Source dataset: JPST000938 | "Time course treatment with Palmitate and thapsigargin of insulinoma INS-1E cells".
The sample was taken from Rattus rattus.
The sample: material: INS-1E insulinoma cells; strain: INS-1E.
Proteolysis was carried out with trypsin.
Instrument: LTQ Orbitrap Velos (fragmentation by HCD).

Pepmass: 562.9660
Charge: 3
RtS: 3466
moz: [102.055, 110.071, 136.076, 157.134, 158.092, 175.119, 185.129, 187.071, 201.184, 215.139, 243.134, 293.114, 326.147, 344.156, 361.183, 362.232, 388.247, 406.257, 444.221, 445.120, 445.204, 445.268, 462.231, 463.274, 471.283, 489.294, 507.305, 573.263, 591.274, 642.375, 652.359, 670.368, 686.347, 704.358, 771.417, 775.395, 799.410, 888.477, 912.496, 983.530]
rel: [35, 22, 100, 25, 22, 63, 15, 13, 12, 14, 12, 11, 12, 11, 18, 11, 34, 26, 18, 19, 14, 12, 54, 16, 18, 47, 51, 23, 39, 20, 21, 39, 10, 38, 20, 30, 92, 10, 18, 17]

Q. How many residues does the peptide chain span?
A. Residue count: 12.

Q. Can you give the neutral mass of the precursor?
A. 1685.876 Da, the result of (m/z minus 1.00728) times 3.

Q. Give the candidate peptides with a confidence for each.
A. [iTRAQ8plex]-TTYELALETGER, confident, 99%

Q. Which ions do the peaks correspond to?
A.
ion	m/z
immonium E	102.06
immonium Y	136.08
LA-CO internal	157.13
y1-NH3	158.09
y1	175.12
LA internal	185.13
GE internal	187.07
EL-CO internal	215.14
EL internal	243.13
YE internal	293.11
y3-NH3	344.16
y3	361.18
b1	406.26
y4-H2O	444.22
y4-NH3	445.20
y4	462.23
b2-H2O	489.29
b2	507.31
y5-H2O	573.26
y5	591.27
a3	642.38
b3-H2O	652.36
b3	670.37
y6-H2O	686.35
y6	704.36
a4	771.42
y7	775.40
b4	799.41
y8	888.48
b5	912.50
b6	983.53

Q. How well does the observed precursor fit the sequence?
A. Theoretical m/z = 562.9666, thus error = -1.0 ppm.

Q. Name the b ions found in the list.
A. b1, b2, b3, b4, b5 and b6.

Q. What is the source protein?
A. Nesprin-2 (Syne2, A0A8I5ZNW6, Rattus norvegicus), residues 5754 to 5765.